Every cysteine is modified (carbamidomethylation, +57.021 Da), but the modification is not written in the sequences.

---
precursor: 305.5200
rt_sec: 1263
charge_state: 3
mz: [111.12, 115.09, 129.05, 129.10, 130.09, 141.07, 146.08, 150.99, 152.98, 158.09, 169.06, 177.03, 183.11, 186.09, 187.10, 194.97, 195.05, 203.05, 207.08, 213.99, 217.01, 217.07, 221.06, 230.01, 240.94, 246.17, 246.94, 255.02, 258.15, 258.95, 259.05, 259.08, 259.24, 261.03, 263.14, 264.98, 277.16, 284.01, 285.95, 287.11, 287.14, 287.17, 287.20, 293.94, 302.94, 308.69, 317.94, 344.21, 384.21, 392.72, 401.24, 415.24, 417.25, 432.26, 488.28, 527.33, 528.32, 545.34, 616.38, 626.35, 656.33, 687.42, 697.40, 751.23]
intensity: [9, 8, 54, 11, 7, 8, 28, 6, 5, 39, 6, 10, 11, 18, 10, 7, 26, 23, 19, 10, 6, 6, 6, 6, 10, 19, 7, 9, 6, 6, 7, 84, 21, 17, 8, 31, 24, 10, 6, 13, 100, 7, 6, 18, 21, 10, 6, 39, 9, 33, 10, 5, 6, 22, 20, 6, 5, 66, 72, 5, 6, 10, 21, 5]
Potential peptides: {"LNAALREK": "99%"}
PTMs: none
Calculated monoisotopic mass: 913.5345 Da
Bonds covered: 5 of 7
Precursor neutral mass: 913.538 Da
Order taken from the database: R6-K8
Assigned peaks: 616.38 y5, 545.34 y4, 344.21 y6(2+), 392.72 y7-NH3(2+), 432.26 y3, 129.10 y1-H2O, 687.42 y6, 401.24 y7(2+), 308.69 y5(2+), 130.09 y1-NH3, 527.33 y4-H2O, 258.15 y2-H2O, 528.32 y4-NH3

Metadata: The sample comes from Homo sapiens. These are HCD spectra.